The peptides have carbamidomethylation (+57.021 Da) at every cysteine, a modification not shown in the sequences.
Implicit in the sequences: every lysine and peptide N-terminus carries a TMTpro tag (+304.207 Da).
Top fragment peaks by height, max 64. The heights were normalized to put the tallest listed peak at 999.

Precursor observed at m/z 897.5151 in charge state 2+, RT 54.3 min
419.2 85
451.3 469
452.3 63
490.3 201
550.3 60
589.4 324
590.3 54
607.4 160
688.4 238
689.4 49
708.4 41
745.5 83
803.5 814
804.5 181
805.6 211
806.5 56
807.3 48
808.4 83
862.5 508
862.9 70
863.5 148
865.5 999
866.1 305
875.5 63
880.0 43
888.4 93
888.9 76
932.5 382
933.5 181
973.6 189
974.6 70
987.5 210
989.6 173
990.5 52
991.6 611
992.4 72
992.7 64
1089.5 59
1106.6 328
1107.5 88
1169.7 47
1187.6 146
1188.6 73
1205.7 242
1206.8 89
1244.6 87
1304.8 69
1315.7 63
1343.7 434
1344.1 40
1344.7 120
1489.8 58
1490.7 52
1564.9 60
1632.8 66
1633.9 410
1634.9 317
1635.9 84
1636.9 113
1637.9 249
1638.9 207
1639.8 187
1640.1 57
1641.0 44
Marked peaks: 451.3 [y1]; 550.3 [y2]; 607.4 [y3]; 708.4 [y4]; 805.6 [y5]; 862.5 [y6]; 991.6 [y7]; 1106.6 [y8]; 1205.7 [y9]; 1304.8 [y10]; 419.2 [b2]; 490.3 [b3]; 589.4 [b4]; 688.4 [b5]; 803.5 [b6]; 932.5 [b7]; 989.6 [b8]; 1187.6 [b10]; 1244.6 [b11]; 1343.7 [b12]; 973.6 [y7-H2O]; 1089.5 [y8-NH3]; 1169.7 [b10-H2O]; 1315.7 [a12]; 888.4 [p-H2O²⁺]; 452.3 [y1 M+1]; 689.4 [b5 M+1]; 804.5 [b6 M+1]; 806.5 [y5 M+1]; 933.5 [b7 M+1]; 990.5 [b8 M+1]; 1107.5 [y8 M+1]; 1206.8 [y9 M+1]
Matches:
1. GGAVVDEGPTGVK | near certain
Elemental formula: C66[13C]14H134N16[15N]4O25 | Matched intensity: 60% | Bond coverage: 11 of 12 | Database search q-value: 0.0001 | Source protein: Monocarboxylate transporter 4 (SLC16A3, O15427) | Organism: Homo sapiens | Measured neutral mass: 1793.016 Da | Order taken from the database: G1-G2

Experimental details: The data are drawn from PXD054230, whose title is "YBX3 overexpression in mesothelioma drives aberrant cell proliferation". Taxonomy: Homo sapiens. Sample details: material: cultured cells; mixed conditions: mesothelioma patient-derived cell lines 7T, 8T, 13T and healthy primary control cells. Cleavage enzyme: trypsin. Data were collected with CID fragmentation on Orbitrap Fusion Lumos. Fragment masses are of low resolution, good to about 0.5 m/z.